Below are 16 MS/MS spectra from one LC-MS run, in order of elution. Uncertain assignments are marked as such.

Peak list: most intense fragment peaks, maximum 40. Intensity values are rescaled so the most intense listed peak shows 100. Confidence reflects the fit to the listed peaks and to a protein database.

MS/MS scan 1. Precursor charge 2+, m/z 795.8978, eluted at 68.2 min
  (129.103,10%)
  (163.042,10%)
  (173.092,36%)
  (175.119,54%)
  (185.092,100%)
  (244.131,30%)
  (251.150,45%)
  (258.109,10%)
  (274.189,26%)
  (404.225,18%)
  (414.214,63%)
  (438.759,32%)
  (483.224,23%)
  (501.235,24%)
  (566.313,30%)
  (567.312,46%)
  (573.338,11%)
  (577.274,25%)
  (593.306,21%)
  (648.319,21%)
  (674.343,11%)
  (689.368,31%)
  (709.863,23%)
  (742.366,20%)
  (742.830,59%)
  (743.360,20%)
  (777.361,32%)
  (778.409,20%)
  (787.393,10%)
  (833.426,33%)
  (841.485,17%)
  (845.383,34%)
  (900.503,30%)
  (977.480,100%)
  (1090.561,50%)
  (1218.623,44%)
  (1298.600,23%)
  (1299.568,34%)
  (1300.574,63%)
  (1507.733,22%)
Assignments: {"175.119": "y1", "404.225": "y4", "833.426": "y7", "977.480": "y9", "1090.561": "y10", "1218.623": "y12", "674.343": "y13^2+", "709.863": "y14^2+", "173.092": "b2", "244.131": "b3", "501.235": "b6", "483.224": "b6-H2O", "787.393": "precursor-NH3^2+", "258.109": "int AEG"}
Best match: TAAEGAIGSYIH[Oxidation]TGAR (70%)

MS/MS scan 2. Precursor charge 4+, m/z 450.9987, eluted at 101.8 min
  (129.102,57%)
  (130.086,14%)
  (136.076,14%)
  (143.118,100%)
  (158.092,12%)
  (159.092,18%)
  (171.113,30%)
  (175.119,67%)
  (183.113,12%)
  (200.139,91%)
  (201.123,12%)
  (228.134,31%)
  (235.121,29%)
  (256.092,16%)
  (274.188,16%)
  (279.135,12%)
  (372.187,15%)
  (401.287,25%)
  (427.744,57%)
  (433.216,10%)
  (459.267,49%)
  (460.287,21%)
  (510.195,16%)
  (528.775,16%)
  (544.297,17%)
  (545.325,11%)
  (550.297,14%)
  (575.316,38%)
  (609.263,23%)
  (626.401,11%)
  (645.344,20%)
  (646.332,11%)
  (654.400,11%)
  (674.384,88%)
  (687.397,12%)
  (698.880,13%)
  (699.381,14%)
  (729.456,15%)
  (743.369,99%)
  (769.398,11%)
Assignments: {"175.119": "y1", "743.369": "y6", "372.187": "y6^2+", "528.775": "y9^2+", "698.880": "y12^2+", "544.297": "y14^3+", "171.113": "b2", "158.092": "y1-NH3", "143.118": "a2", "699.381": "y12^2+ 13C"}
Best match: GIPHNLLNAKPENVER (75%)

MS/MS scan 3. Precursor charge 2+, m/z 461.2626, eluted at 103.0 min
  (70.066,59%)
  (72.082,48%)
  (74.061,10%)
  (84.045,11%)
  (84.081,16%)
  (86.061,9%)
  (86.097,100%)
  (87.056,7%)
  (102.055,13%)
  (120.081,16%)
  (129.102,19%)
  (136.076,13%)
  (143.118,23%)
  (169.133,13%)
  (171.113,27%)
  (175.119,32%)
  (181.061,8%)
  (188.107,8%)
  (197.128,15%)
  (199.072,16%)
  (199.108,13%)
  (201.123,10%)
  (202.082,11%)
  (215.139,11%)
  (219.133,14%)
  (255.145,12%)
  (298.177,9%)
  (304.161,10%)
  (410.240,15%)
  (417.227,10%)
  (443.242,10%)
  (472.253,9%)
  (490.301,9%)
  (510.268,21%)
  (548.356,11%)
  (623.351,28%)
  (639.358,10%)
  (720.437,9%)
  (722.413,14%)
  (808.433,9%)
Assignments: {"175.119": "y1", "490.301": "y4", "808.433": "y7", "171.113": "b2", "143.118": "a2", "74.061": "immonium T", "86.097": "immonium L/I", "87.056": "immonium N", "120.081": "immonium F"}
Best match: LGNFTTIR (65%) / TPVLFTSR isolated at M+1 (15%)

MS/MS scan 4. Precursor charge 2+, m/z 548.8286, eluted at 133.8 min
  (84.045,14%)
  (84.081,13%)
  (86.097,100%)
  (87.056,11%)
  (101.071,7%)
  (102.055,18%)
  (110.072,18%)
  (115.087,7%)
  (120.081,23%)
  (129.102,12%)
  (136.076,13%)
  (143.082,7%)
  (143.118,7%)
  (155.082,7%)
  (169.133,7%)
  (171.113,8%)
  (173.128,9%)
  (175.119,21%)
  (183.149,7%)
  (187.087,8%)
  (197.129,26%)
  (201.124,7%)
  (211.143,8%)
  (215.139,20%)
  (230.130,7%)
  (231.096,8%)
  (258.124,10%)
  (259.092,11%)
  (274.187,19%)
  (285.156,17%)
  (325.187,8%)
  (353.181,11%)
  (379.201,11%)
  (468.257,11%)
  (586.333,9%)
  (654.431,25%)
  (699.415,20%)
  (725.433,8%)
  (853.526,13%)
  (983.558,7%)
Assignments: {"586.333": "y5", "699.415": "y6", "983.558": "y9", "171.113": "b2", "285.156": "b3", "143.118": "a2", "325.187": "int PLN", "86.097": "immonium L/I", "87.056": "immonium N"}
Best match: LGNLLRPLNS (80%)

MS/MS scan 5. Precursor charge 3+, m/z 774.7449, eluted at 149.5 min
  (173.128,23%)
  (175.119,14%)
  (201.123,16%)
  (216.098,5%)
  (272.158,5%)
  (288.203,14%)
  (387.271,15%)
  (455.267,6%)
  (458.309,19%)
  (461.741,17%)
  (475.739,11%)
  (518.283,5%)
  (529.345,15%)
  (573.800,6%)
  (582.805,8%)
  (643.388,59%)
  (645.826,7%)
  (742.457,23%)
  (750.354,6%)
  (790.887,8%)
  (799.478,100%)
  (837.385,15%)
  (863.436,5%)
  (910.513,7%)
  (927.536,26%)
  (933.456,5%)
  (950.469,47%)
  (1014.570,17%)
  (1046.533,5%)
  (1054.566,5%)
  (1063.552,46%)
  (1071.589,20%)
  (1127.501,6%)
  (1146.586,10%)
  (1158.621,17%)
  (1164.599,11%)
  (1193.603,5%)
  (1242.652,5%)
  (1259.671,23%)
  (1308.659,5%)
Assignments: no assignments
Best match: unknown

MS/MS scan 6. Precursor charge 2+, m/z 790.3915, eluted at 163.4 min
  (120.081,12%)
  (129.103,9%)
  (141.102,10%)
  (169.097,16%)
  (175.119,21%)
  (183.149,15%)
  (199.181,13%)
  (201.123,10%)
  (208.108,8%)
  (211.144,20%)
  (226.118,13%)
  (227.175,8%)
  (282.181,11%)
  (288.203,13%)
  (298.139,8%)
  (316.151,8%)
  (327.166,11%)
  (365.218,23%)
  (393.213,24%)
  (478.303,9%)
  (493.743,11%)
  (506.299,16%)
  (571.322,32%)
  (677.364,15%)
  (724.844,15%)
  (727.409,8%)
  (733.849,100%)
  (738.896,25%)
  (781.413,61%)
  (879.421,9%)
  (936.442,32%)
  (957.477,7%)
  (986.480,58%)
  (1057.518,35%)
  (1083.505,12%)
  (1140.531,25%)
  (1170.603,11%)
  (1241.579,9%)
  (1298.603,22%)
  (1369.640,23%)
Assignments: {"175.119": "y1", "288.203": "y2", "879.421": "y7", "936.442": "y8", "1083.505": "y9", "1140.531": "y10", "1241.579": "y11", "1298.603": "y12", "1369.640": "y13", "733.849": "y14^2+", "211.144": "b2", "282.181": "b3", "724.844": "y14-H2O^2+", "183.149": "a2", "141.102": "int PA-CO", "169.097": "int PA", "226.118": "int PAG", "327.166": "int PAGT", "120.081": "immonium F"}
Best match: IPAGTGFGGFEEELR (99%)
Mods: none
Intensity explained: 49%
Bond coverage: 10 of 14
Specificity: one end was not made by the enzyme

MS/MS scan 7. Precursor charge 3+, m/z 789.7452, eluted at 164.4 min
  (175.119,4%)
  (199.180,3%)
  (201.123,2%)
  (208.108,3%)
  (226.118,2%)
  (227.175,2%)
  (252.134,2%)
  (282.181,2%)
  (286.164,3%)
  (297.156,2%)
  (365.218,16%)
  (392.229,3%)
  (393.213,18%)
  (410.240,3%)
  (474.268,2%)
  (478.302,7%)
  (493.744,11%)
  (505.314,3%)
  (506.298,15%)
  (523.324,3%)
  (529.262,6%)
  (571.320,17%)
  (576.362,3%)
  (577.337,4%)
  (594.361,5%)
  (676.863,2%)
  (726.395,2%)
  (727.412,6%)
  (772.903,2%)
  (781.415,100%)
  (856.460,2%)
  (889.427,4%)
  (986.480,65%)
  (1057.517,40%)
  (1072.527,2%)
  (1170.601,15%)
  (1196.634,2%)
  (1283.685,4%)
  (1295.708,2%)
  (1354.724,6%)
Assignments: no assignments
Best match: unknown

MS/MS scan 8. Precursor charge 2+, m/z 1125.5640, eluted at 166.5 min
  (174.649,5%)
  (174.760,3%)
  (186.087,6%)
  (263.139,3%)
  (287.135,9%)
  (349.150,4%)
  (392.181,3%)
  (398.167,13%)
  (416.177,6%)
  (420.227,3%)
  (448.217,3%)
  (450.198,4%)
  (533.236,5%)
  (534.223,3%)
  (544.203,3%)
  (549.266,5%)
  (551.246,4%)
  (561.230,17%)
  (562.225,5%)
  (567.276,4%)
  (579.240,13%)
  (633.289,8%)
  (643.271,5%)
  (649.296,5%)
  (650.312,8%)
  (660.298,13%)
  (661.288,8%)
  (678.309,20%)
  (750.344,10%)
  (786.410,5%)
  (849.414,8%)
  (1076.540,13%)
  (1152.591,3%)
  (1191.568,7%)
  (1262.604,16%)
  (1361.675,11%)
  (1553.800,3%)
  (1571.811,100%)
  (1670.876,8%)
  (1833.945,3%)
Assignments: {"420.227": "y3", "649.296": "y6", "750.344": "y7", "849.414": "y8", "1076.540": "y11", "1191.568": "y12", "1262.604": "y13", "1361.675": "y14"}
Best match: ESGRYVPVVADGGIVTGGDIC[Carbamidomethyl]K isolated at M+1 (90%)
Mods: carbamidomethylation on C21
Intensity explained: 20%
Bond coverage: 8 of 21

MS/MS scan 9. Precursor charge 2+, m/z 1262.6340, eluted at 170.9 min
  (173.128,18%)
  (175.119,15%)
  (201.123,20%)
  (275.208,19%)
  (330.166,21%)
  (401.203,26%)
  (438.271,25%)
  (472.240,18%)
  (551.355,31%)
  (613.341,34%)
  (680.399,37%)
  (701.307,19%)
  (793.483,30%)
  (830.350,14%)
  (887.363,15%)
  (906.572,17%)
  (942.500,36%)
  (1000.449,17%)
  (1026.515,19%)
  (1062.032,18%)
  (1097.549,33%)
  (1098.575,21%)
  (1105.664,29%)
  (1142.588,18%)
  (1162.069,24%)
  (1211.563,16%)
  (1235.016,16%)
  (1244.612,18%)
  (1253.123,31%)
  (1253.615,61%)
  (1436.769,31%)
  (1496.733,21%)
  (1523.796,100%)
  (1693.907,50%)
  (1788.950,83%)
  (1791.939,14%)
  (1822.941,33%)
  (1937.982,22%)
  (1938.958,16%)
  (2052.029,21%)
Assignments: {"275.208": "y2", "438.271": "y3", "551.355": "y4", "680.399": "y5", "793.483": "y6", "906.572": "y7", "1105.664": "y9", "1436.769": "y12", "1523.796": "y13", "1693.907": "y15", "1822.941": "y16", "1937.982": "y17", "2052.029": "y18", "1026.515": "y18^2+", "1062.032": "y19^2+", "1097.549": "y20^2+", "1162.069": "y21^2+", "201.123": "b2", "330.166": "b3", "401.203": "b4", "472.240": "b5", "701.307": "b7", "830.350": "b8", "1000.449": "b10", "173.128": "a2", "1253.123": "precursor-H2O^2+", "1253.615": "precursor-NH3^2+"}
Best match: SIEAANDEGISSEDQALLELYKK isolated at M+1 (99%)
Mods: none
Intensity explained: 71%
Bond coverage: 16 of 22

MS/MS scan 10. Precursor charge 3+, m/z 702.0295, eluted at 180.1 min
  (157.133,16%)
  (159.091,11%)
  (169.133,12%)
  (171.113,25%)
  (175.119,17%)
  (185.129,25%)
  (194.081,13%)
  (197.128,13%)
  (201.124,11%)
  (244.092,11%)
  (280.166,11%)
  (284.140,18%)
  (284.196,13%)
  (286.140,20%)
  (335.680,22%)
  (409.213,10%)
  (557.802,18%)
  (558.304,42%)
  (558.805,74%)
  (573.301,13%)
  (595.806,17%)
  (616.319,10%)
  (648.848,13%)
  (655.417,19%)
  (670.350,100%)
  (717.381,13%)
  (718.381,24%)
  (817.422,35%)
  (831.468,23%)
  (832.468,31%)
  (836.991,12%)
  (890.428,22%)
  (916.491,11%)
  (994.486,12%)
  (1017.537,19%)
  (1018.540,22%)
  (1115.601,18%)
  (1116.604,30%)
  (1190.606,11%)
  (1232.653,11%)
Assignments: {"175.119": "y1", "573.301": "y5", "670.350": "y6", "335.680": "y6^2+", "817.422": "y7", "409.213": "y7^2+", "916.491": "y8", "1017.537": "y9", "1116.604": "y10", "558.805": "y10^2+", "185.129": "b2", "284.196": "b3", "890.428": "b8", "157.133": "a2", "169.133": "int PV-CO", "197.128": "int PV", "201.124": "int VT", "244.092": "int DQ", "1018.540": "y9 13C"}
Best match: ALVFSDQEPVTVFPATPER isolated at M+1 (99%)
Mods: none
Intensity explained: 56%
Bond coverage: 10 of 18

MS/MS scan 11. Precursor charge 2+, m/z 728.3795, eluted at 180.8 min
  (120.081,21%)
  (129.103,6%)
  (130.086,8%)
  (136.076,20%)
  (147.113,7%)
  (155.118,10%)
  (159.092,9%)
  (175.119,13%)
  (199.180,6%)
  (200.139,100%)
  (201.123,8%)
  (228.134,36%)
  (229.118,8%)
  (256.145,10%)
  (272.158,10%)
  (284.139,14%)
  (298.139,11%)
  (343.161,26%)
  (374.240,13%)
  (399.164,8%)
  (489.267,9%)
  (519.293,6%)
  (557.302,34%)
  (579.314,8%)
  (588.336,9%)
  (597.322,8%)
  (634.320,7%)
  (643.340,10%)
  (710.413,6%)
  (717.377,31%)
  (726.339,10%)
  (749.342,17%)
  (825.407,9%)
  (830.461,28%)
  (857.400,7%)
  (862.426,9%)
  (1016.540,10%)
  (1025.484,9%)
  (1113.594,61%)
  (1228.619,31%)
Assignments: {"147.113": "y1", "374.240": "y4", "489.267": "y5", "588.336": "y6", "717.377": "y7", "830.461": "y8", "1016.540": "y9", "1113.594": "y10", "557.302": "y10^2+", "1228.619": "y11", "228.134": "b2", "343.161": "b3", "129.103": "y1-H2O", "130.086": "y1-NH3", "200.139": "a2", "201.123": "int LD-CO", "229.118": "int LD", "256.145": "int PW-CO", "284.139": "int PW", "399.164": "int DPW", "159.092": "immonium W"}
Best match: [Carbamidomethyl]-GLDPWIEVDGGIK (35%) / [Carbamidomethyl]-GLDPWIEVDGGLK (35%)

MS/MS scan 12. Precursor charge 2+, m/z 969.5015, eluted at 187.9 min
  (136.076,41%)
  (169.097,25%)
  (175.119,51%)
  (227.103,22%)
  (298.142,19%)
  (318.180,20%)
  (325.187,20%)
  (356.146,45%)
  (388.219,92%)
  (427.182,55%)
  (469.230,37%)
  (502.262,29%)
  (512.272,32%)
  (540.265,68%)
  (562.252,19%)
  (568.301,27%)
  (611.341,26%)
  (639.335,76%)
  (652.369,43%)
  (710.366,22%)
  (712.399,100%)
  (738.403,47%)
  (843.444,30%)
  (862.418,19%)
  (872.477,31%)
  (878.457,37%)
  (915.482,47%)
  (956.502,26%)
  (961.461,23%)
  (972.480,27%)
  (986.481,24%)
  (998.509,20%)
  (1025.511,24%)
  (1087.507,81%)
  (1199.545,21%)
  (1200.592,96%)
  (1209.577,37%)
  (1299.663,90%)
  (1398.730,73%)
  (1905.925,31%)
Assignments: {"175.119": "y1", "738.403": "y6", "1087.507": "b10", "1200.592": "b11"}
Best match: KP[Oxidation]LM[Oxidation]DAAQEAIANLQHR (25%)

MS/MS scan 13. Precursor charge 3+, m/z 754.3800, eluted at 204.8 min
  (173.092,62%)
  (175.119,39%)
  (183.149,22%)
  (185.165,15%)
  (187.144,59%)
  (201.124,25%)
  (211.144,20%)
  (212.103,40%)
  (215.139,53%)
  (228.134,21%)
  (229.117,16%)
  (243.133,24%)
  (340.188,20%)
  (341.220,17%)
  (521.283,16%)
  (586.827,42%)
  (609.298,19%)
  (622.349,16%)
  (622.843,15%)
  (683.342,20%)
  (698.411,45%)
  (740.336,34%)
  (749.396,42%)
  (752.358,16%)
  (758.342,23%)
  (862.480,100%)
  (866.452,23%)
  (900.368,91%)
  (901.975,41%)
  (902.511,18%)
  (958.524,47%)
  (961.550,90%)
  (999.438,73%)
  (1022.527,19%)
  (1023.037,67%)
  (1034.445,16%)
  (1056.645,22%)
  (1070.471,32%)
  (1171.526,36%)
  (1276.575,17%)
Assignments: {"609.298": "y5", "740.336": "y6", "900.368": "y7", "999.438": "y8", "1070.471": "y9", "1171.526": "y10", "521.283": "b5", "749.396": "b7", "862.480": "b8", "961.550": "b9", "586.827": "b11-H2O^2+", "622.349": "b12-H2O^2+", "622.843": "b12-NH3^2+", "173.092": "int TA", "201.124": "int ID-CO", "228.134": "int VQ", "229.117": "int ID", "341.220": "int LVQ"}
Best match: NGVHIIDLVQTAVC[Carbamidomethyl]MNNAYK isolated at M+1 (99%)
Mods: carbamidomethylation on C14
Intensity explained: 53%
Bond coverage: 10 of 19

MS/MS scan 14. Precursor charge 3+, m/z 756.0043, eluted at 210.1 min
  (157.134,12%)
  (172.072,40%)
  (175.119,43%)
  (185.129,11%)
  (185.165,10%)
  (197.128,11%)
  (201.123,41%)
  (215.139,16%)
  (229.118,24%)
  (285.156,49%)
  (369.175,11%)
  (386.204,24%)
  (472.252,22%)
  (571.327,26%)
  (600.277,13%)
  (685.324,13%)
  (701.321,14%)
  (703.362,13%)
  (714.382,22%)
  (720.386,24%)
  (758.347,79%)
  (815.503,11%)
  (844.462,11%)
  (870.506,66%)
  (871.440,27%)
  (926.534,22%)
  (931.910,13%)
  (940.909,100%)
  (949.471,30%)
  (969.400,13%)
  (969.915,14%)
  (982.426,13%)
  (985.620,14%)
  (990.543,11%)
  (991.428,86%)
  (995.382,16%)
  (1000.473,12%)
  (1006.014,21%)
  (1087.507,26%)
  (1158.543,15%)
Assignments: {"175.119": "y1", "600.277": "y4", "701.321": "y5", "758.347": "y6", "1000.473": "y8", "1087.507": "y9", "1158.543": "y10", "940.909": "y17^2+", "991.428": "y18^2+", "172.072": "b2", "285.156": "b3", "386.204": "b4", "995.382": "b10", "982.426": "y18-H2O^2+", "369.175": "b4-NH3", "157.134": "int AL-CO", "185.129": "int AL", "197.128": "int IT-H2O", "215.139": "int IT"}
Best match: NGITQGDC[Trioxidation]SALASEIGTYFDR (80%)

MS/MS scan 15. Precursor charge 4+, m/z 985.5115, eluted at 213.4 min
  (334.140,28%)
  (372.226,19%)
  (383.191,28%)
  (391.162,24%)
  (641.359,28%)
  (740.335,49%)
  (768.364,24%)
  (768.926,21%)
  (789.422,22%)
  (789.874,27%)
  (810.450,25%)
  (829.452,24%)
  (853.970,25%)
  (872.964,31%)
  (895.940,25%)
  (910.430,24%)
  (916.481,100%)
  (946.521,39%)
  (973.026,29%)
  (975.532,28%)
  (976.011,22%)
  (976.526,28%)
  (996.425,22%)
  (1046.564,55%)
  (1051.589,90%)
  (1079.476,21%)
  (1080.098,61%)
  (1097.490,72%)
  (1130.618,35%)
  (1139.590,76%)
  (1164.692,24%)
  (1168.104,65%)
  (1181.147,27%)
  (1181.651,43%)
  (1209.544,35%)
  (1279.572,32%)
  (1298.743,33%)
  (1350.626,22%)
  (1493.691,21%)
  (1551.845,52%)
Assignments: {"810.450": "y8", "1164.692": "y12", "768.926": "y16^2+", "853.970": "y18^2+", "946.521": "y20^2+", "1051.589": "y22^2+", "1080.098": "y23^2+", "1130.618": "y24^2+", "1181.147": "y25^2+", "996.425": "b9", "1097.490": "b10", "1350.626": "b13", "740.335": "b14^2+", "789.874": "b15^2+", "1079.476": "b10-H2O", "910.430": "b18-H2O^2+", "383.191": "int PGVE", "1181.651": "y25^2+ 13C"}
Best match: TPGHPETFETPGVEVTTGPLGQGISN[Deamidated]AVGLAIAEAHLAAK (80%)

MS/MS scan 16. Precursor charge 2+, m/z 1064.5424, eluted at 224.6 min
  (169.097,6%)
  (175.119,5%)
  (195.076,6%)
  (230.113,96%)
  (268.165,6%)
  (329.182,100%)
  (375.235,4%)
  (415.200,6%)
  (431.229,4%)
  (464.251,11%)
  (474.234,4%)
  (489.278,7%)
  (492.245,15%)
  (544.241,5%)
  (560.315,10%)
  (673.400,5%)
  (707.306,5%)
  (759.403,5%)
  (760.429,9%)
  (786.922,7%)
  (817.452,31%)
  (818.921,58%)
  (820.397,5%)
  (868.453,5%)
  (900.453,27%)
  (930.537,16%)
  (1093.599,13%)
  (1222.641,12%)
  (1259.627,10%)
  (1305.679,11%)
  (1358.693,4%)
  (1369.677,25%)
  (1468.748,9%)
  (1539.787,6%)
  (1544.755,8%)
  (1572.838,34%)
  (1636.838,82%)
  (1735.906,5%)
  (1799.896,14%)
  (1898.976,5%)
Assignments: {"175.119": "y1", "1259.627": "y11", "1358.693": "y12", "1544.755": "y14"}
Best match: LSNVAVDAVFDSVSIATTYR (50%) / LSNVAVDAVFDSVSIATTYK[Formyl] (5%)

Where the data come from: Digestion protease: trypsin. Mass spectrometer: Q Exactive. Fragmentation method: HCD.